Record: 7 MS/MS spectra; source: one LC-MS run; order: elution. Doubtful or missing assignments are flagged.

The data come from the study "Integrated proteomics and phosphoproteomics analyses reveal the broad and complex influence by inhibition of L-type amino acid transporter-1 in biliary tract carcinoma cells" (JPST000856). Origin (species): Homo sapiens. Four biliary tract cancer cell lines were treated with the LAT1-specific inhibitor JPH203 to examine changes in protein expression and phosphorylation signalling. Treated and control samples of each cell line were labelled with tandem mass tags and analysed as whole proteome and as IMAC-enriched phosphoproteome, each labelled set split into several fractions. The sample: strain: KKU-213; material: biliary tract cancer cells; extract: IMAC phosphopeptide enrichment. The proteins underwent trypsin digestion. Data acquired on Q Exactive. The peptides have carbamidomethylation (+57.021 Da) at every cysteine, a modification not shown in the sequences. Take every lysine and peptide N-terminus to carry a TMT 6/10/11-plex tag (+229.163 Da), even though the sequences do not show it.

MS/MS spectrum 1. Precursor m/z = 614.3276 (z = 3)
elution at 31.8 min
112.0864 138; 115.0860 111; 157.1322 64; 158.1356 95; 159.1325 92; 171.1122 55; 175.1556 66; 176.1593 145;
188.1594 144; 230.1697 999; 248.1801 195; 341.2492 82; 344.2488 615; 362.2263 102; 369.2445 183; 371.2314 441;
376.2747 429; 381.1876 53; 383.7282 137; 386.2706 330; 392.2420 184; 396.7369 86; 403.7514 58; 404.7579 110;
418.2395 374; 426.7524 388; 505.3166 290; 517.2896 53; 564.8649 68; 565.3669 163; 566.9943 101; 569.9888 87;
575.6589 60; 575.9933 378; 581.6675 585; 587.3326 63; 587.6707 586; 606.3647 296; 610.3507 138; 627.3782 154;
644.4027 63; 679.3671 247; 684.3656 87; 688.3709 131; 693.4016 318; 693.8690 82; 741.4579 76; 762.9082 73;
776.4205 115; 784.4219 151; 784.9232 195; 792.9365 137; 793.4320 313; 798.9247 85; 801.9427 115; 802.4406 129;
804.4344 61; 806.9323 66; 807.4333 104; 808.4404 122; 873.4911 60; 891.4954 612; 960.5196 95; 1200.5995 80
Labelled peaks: [(112.0864, "immonium R-NH3"), (230.1697, "intact tag"), (376.2747, "y1+"), (383.7282, "b5-NH3++"), (386.2706, "b1+"), (392.2420, "b5++"), (426.7524, "b6-H3PO4++"), (505.3166, "y2+"), (581.6675, "parent-H3PO4+++"), (606.3647, "y3+"), (610.3507, "b4-NH3+"), (627.3782, "b4+"), (679.3671, "y11-H3PO4++"), (684.3656, "b11-H3PO4++"), (693.4016, "y4+"), (873.4911, "y6-H2O+"), (891.4954, "y6+"), (960.5196, "y7-H3PO4+")]
Possible sequences:
* RPSGRS[+79.9663]PTSTEK	99%

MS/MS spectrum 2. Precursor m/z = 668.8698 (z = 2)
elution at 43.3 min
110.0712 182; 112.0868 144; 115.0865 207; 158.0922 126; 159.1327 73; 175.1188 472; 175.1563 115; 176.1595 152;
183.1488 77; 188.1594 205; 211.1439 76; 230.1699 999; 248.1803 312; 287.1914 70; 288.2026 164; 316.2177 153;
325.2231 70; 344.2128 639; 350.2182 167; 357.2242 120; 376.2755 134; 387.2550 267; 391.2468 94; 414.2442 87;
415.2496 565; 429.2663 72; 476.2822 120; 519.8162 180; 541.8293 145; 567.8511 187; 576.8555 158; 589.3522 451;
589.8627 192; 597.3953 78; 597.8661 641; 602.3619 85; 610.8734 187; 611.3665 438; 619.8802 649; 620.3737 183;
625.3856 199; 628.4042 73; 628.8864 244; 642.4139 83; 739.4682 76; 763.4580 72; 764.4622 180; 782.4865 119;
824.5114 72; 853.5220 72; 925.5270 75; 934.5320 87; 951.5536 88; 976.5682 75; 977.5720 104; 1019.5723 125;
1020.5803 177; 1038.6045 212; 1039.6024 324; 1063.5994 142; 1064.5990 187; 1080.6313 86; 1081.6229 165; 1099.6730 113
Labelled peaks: [(112.0868, "immonium R-NH3"), (158.0922, "y1-NH3+"), (175.1188, "y1+"), (230.1699, "intact tag"), (288.2026, "y2+"), (316.2177, "a1+"), (344.2128, "b1+"), (357.2242, "y3-H3PO4+"), (387.2550, "a2+"), (391.2468, "b5++"), (415.2496, "b2+"), (476.2822, "b7-H3PO4++"), (597.3953, "a4+"), (619.8802, "parent-H3PO4++"), (625.3856, "b4+"), (764.4622, "b5-NH3+"), (824.5114, "y7-H3PO4+"), (951.5536, "b7-H3PO4+")]
Possible sequences:
* NAPLRTS[+79.9663]IR	90%
* NAPLRT[+79.9663]SIR	5%

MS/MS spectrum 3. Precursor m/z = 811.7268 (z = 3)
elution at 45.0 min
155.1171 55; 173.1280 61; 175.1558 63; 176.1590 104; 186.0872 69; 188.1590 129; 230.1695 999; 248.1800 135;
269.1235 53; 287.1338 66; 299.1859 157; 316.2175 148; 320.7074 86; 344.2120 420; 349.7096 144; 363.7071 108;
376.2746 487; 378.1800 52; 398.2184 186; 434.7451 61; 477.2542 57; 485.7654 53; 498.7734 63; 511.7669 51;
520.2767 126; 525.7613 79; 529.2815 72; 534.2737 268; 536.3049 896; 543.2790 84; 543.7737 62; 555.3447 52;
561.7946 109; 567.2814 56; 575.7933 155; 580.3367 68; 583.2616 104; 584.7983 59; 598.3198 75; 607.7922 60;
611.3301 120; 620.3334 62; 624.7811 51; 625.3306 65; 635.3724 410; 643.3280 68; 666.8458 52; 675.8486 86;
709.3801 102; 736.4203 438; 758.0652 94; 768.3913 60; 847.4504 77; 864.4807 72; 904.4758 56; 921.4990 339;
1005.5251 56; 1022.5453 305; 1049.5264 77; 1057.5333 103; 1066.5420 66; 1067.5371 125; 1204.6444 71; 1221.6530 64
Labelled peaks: [(186.0872, "int. GQ"), (230.1695, "intact tag"), (269.1235, "int. TGQ-H2O"), (287.1338, "int. TGQ"), (299.1859, "b3++"), (316.2175, "a1+"), (344.2120, "b1+"), (363.7071, "b4++"), (376.2746, "y1+"), (398.2184, "b5-H3PO4++"), (477.2542, "b7-H3PO4++"), (534.2737, "b8-H3PO4++"), (536.3049, "y2+"), (580.3367, "b3-NH3+"), (583.2616, "b8++"), (607.7922, "b9-H3PO4++"), (635.3724, "y3+"), (709.3801, "b4-NH3+"), (736.4203, "y4+"), (847.4504, "y5-NH3+"), (864.4807, "y5+"), (904.4758, "y6-NH3+"), (921.4990, "y6+"), (1005.5251, "y7-NH3+"), (1022.5453, "y7+"), (1067.5371, "b8-H3PO4+"), (1204.6444, "y9-CH4SO+")]
Possible sequences:
* NPRES[+79.9663]TGNM[+15.9949]VTGQTVCK	95%

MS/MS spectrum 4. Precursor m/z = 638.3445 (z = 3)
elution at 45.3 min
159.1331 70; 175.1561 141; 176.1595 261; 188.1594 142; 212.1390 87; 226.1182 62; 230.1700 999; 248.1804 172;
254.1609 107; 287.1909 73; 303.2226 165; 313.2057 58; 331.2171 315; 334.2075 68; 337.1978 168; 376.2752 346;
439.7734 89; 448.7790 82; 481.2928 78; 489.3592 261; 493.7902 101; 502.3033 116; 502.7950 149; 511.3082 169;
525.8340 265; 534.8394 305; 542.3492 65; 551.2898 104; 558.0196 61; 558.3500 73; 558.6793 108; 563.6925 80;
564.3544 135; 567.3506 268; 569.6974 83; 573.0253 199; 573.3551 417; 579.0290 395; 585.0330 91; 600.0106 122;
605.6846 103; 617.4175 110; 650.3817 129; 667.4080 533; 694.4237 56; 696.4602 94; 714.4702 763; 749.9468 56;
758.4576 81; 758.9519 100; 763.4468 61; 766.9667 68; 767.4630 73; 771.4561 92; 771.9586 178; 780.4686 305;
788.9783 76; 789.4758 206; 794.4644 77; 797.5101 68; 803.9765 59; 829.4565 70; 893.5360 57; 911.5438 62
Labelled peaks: [(230.1700, "intact tag"), (303.2226, "a1+"), (331.2171, "b1+"), (334.2075, "b4-H3PO4++"), (376.2752, "y1+"), (489.3592, "y2+"), (525.8340, "y7-H3PO4++"), (551.2898, "b7-H3PO4++"), (605.6846, "parent-H3PO4+++"), (617.4175, "y3+"), (667.4080, "b4-H3PO4+"), (696.4602, "y4-H2O+"), (714.4702, "y4+"), (797.5101, "y5-H3PO4+")]
Possible sequences:
* TPRT[+79.9663]PRT[+79.9663]PQLK	98%
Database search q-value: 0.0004

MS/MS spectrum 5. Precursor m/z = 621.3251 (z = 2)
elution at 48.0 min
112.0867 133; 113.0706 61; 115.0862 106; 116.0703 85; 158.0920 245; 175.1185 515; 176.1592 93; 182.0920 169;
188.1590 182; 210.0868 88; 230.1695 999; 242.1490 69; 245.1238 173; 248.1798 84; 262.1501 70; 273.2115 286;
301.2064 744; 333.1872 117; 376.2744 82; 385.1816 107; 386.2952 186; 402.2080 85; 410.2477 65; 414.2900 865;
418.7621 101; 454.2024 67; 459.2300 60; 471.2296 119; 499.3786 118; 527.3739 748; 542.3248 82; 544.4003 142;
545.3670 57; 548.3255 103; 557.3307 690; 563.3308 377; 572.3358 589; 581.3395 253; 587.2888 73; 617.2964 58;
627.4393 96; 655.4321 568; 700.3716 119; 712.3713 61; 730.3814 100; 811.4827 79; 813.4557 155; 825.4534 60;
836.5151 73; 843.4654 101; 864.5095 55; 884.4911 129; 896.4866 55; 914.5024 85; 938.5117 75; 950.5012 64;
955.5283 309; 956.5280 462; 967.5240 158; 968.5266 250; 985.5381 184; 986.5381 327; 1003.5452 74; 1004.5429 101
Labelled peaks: [(112.0867, "immonium R-NH3"), (158.0920, "y1-NH3+"), (175.1185, "y1+"), (230.1695, "intact tag"), (242.1490, "int. LQ"), (245.1238, "y2-NH3+"), (262.1501, "y2+"), (273.2115, "a1+"), (301.2064, "b1+"), (333.1872, "y3+"), (386.2952, "a2+"), (402.2080, "y4-H3PO4+"), (414.2900, "b2+"), (471.2296, "y8++"), (499.3786, "a3+"), (527.3739, "b3+"), (572.3358, "parent-H3PO4++"), (617.2964, "y6-H3PO4+"), (627.4393, "a4+"), (655.4321, "b4+"), (730.3814, "y7-H3PO4+"), (811.4827, "b6-H3PO4+"), (843.4654, "y8-H3PO4+")]
Possible sequences:
* ALLQSS[+79.9663]ASR	95%
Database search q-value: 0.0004

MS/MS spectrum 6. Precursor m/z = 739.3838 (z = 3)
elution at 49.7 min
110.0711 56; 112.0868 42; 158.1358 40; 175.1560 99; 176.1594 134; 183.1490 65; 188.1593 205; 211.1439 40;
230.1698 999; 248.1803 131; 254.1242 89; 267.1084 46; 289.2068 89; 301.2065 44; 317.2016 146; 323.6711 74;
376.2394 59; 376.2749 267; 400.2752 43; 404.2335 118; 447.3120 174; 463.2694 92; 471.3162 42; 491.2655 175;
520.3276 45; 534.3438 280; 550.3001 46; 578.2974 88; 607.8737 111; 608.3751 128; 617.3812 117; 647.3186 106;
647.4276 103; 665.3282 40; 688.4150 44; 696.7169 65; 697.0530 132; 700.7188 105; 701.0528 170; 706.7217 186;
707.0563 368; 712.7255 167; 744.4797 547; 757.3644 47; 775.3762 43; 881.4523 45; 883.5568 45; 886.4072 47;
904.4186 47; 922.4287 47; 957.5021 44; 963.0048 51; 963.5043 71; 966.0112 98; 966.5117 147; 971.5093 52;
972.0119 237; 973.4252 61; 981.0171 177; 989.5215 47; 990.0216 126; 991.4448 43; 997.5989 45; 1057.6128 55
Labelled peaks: [(112.0868, "immonium R-NH3"), (230.1698, "intact tag"), (289.2068, "a1+"), (317.2016, "b1+"), (376.2394, "a2+"), (376.2749, "y1+"), (404.2335, "b2+"), (447.3120, "y2+"), (463.2694, "a3+"), (491.2655, "b3+"), (534.3438, "y3+"), (550.3001, "a4+"), (578.2974, "b4+"), (647.3186, "b5-H2O+"), (647.4276, "y4+"), (665.3282, "b5+"), (706.7217, "parent-H3PO4+++"), (707.0563, "parent-H3PO4+++ 13C"), (744.4797, "y5+"), (775.3762, "b6-H2O+"), (883.5568, "y6-NH3+"), (904.4186, "b7-H2O+"), (922.4287, "b7+"), (991.4448, "b8-H3PO4+"), (997.5989, "y7-NH3+")]
Possible sequences:
* SSSSSQES[+79.9663]LNRPLSAK	75%
* SSSSS[+79.9663]QESLNRPLSAK	25%

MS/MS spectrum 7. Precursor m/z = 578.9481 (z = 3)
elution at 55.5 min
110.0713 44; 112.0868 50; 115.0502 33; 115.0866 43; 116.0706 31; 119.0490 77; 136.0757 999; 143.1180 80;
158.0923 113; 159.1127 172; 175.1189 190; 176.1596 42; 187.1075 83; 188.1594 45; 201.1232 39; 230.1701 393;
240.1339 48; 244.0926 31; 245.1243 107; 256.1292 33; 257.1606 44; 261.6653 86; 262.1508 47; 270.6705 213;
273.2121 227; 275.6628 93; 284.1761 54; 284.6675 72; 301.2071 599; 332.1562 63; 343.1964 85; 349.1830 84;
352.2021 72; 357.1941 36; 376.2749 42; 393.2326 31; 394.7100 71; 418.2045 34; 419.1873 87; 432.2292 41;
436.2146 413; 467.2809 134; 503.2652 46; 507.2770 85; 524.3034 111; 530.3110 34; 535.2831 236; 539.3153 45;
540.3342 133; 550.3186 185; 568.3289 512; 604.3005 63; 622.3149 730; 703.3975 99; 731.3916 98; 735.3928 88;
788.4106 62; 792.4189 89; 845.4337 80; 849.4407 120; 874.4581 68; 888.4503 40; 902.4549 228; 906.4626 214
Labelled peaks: [(112.0868, "immonium R-NH3"), (115.0502, "int. GG"), (136.0757, "immonium Y"), (158.0923, "y1-NH3+"), (159.1127, "int. SV-CO"), (175.1189, "y1+"), (187.1075, "int. SV"), (201.1232, "int. LS"), (230.1701, "intact tag"), (245.1243, "y2-NH3+"), (262.1508, "y2+"), (273.2121, "a1+"), (301.2071, "b1+"), (332.1562, "y3-NH3+"), (349.1830, "y3+"), (418.2045, "y4-H2O+"), (419.1873, "y4-NH3+"), (436.2146, "y4+"), (467.2809, "b3-H3PO4+"), (535.2831, "y5+"), (568.3289, "b4-H3PO4+"), (604.3005, "y6-H2O+"), (622.3149, "y6+"), (731.3916, "b5-H3PO4+"), (735.3928, "y7+"), (788.4106, "b6-H3PO4+"), (792.4189, "y8+"), (845.4337, "b7-H3PO4+"), (849.4407, "y9+"), (888.4503, "y10-H2O+"), (902.4549, "b8-H3PO4+"), (906.4626, "y10+")]
Possible sequences:
* APS[+79.9663]TYGGGLSVSSSR	85%
* APST[+79.9663]YGGGLSVSSSR	15%
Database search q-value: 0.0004